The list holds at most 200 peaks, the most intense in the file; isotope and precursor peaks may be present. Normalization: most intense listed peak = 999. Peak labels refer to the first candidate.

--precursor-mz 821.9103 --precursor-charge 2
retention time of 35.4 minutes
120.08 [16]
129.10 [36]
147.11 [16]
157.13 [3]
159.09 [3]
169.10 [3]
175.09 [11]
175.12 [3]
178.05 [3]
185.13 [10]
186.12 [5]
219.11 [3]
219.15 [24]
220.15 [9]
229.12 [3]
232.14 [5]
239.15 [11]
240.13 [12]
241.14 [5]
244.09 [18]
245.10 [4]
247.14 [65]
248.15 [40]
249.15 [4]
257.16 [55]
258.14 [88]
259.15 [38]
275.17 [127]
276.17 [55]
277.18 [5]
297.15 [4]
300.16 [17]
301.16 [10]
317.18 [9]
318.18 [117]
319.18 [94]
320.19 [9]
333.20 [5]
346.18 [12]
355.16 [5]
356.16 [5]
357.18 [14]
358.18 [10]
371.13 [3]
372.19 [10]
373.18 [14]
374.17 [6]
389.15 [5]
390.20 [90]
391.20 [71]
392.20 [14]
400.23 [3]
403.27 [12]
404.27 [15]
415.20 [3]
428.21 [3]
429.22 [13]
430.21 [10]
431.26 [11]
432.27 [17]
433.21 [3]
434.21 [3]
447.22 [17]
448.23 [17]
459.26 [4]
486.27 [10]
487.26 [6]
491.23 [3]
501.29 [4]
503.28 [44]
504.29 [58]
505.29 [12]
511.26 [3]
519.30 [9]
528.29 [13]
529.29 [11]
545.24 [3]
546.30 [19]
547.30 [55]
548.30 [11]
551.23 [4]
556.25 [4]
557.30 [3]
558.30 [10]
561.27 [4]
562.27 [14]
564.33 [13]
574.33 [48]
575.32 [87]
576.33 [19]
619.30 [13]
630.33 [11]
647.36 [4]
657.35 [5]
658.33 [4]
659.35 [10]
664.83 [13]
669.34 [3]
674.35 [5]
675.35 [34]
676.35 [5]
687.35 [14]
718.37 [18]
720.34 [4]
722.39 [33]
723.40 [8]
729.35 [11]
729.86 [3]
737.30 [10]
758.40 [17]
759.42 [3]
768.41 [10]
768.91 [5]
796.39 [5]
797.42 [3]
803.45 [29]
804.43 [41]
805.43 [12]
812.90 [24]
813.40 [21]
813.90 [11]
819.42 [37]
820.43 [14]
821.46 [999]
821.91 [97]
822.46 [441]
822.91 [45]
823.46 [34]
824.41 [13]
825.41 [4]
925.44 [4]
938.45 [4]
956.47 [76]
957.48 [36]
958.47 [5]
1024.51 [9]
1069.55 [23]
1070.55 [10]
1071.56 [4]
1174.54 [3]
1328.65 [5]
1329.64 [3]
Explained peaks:
| m/z | ion |
|---|---|
| 159.09 | imm. W |
| 169.10 | b2-17 |
| 175.12 | y1 |
| 186.12 | b2 |
| 232.14 | y2 |
| 297.15 | b3-18 |
| 346.18 | y3 |
| 355.16 | b4-17 |
| 372.19 | b4 |
| 459.26 | y4 |
| 556.25 | b5-18 |
| 619.30 | y5 |
| 659.35 | a6 |
| 664.83 | y11^2 |
| 669.34 | b6-18 |
| 687.35 | b6 |
| 718.37 | y6 |
| 720.34 | y12-18^2 |
| 729.35 | y12^2 |
| 729.86 | y12^2 M+1 |
| 812.90 | parent-18^2 |
| 813.40 | parent-18^2 M+1 |
| 819.42 | y7 |
| 821.91 | parent^2 |
| 824.41 | b7 |
| 825.41 | b7 M+1 |
| 925.44 | b8 |
| 938.45 | y8-18 |
| 956.47 | y8 |
| 957.48 | y8 M+1 |
| 958.47 | y8 M+2 |
| 1024.51 | b9 |
| 1069.55 | y9 |
| 1070.55 | y9 M+1 |
| 1071.56 | y9 M+2 |
| 1328.65 | y11 |
| 1329.64 | y11 M+1 |
ID: GKEGW[Oxidation]IHTVC[Carbamidomethyl]INGR
Est. probability: 0.85
Close rivals: other (confidence 0.15)
Molecular formula: C70H111N23O21S
Theoretical neutral mass: 1641.8046 Da
Mass error: +0.9 ppm
Bond coverage: 12 of 13
Source protein: Complement factor H (CFH, P08603)
Location: 783-796
Stretches of unproven order: G1-K2

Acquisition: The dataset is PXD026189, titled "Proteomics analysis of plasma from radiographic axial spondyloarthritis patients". Material from Homo sapiens was analysed. The sample: material: depleted plasma; time: baseline; treatment: none (pre-treatment); clinical group: axial spondyloarthritis, non-responder. The protein sample was treated with trypsin for digestion. MS/MS acquired on Q Exactive HF.